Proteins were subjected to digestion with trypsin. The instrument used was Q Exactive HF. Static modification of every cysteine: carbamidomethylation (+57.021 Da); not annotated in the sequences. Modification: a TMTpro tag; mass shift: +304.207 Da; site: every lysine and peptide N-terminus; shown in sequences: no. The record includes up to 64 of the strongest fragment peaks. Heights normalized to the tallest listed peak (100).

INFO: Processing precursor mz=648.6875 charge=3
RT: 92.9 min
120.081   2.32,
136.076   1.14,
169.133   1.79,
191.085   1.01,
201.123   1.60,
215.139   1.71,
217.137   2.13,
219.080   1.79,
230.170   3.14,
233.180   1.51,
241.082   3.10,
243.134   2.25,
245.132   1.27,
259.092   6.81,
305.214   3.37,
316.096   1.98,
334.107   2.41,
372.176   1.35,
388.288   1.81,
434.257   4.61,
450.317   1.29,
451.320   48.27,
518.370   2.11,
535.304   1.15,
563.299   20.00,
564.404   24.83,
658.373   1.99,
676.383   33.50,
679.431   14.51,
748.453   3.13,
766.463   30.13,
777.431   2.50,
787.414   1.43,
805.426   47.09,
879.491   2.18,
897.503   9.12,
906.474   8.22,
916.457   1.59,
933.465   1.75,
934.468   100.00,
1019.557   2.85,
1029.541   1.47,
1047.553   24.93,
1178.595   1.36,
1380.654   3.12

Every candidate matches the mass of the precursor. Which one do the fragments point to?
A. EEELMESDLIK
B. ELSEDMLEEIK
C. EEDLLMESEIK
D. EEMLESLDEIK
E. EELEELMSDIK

E; EELEELMSDIK.

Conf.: confident
Peak identities:
  191.085 int(MS-CO)
  215.139 int(EL-CO)
  217.137 int(LM-CO)
  219.080 int(MS)
  241.082 int(EE-H2O)
  243.134 int(EL)
  245.132 int(LM)
  259.092 int(EE)
  305.214 cleaved tag
  316.096 int(MSD-H2O)
  334.107 int(MSD)
  372.176 int(ELE)
  434.257 b1
  451.320 y1
  535.304 a2
  563.299 b2
  564.404 y2
  658.373 b3-H2O
  676.383 b3
  679.431 y3
  748.453 y4-H2O
  766.463 y4
  777.431 a4
  787.414 b4-H2O
  805.426 b4
  879.491 y5-H2O
  897.503 y5
  906.474 a5
  916.457 b5-H2O
  934.468 b5
  1019.557 a6
  1029.541 b6-H2O
  1047.553 b6
  1178.595 b7
  1380.654 b9